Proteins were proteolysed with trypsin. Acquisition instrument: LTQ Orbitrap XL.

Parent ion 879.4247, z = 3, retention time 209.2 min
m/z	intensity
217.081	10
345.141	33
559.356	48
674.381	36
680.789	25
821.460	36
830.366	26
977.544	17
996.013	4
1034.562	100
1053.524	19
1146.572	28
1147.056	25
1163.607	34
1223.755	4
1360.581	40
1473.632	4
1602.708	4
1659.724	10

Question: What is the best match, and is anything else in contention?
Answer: TDQWDAGRLDSDLEGVGFDTLAVR
Est. probability: 0.90
Alternative assignments: none

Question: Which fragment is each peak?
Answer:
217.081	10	b2
345.141	33	b3
559.356	48	y5
674.381	36	y6
680.789	25	b12^2
821.460	36	y7
830.366	26	b15^2
977.544	17	y9
996.013	4	y19^2
1034.562	100	y10
1053.524	19	y20^2
1146.572	28	y21^2
1147.056	25	?
1163.607	34	y11
1223.755	4	?
1360.581	40	b12
1473.632	4	?
1602.708	4	b14
1659.724	10	b15

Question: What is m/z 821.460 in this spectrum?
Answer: mz=821.460; ion=y7; description=the last 7 residues (FDTLAVR), charge 1+